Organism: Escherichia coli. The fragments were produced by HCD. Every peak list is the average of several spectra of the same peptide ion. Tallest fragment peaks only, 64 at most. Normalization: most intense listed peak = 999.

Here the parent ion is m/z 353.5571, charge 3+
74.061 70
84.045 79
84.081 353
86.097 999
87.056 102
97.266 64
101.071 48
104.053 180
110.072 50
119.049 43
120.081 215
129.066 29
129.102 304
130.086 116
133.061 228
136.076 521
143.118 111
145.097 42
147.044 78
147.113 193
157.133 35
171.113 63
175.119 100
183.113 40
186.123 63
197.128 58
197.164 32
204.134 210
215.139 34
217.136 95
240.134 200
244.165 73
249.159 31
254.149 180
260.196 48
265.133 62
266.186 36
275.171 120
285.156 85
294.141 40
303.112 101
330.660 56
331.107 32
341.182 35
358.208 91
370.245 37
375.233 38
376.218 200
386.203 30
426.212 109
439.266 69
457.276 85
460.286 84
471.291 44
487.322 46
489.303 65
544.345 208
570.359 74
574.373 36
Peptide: KLQSLLTAGK
Reliability: 99%
Theoretical neutral mass: 1057.6495 Da
Share of listed intensity explained: 47%
Bonds covered: 7 of 9
Protein's organism: Escherichia coli
Order taken from the database: K1-Q3
Fragment ions: y1+ 147.113, y1++ 74.061, y2+ 204.134, y3+ 275.171, y4+ 376.218, y5+ 489.303, b3+ 370.245, b4+ 457.276, b5+ 570.359, y1-H2O+ 129.102, y1-NH3+ 130.086, y2-H2O+ 186.123, y4-H2O+ 358.208, y5-H2O+ 471.291, b4-H2O+ 439.266, imm(Q-NH3) 84.045, imm(K-NH3) 84.081, imm(L/I) 86.097, imm(Q) 101.071